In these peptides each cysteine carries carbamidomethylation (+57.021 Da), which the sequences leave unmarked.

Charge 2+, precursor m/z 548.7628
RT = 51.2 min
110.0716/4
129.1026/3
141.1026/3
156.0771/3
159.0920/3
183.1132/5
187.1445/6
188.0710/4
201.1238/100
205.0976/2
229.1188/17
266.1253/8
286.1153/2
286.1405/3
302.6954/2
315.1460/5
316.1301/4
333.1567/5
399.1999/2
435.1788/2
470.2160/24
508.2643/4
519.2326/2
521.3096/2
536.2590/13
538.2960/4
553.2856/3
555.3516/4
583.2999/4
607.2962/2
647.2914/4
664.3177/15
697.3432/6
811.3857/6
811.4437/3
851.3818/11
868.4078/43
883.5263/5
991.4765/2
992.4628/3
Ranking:
  DLGNNIHQW (secure, 99%)
Modifications: none
Elemental formula: C48H69N15O15
Calculated mass: 1095.5098 Da
Bonds covered: 7 of 8
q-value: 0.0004
Protein: Gelsolin (GSN, P06396)
Protein's organism: Homo sapiens
Measured neutral mass: 1095.511 Da
Order taken from the database: D1-L2
Ions assigned:
110.0716/4 [imm. H]
129.1026/3 [?]
141.1026/3 [?]
156.0771/3 [?]
159.0920/3 [imm. W]
183.1132/5 [?]
187.1445/6 [?]
188.0710/4 [?]
201.1238/100 [a2]
205.0976/2 [y1]
229.1188/17 [b2]
266.1253/8 [internal HQ]
286.1153/2 [internal GNN]
286.1405/3 [b3]
302.6954/2 [?]
315.1460/5 [y2-H2O]
316.1301/4 [y2-NH3]
333.1567/5 [y2]
399.1999/2 [internal LGNN]
435.1788/2 [?]
470.2160/24 [y3]
508.2643/4 [?]
519.2326/2 [?]
521.3096/2 [?]
536.2590/13 [?]
538.2960/4 [?]
553.2856/3 [?]
555.3516/4 [?]
583.2999/4 [y4]
607.2962/2 [?]
647.2914/4 [?]
664.3177/15 [?]
697.3432/6 [y5]
811.3857/6 [y6]
811.4437/3 [?]
851.3818/11 [y7-NH3]
868.4078/43 [y7]
883.5263/5 [?]
991.4765/2 [?]
992.4628/3 [?]

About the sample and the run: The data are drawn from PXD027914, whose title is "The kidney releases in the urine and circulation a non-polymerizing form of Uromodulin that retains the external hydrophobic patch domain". Organism(s): Homo sapiens. Proteins were subjected to digestion with chymotrypsin. Fragmentation | HCD.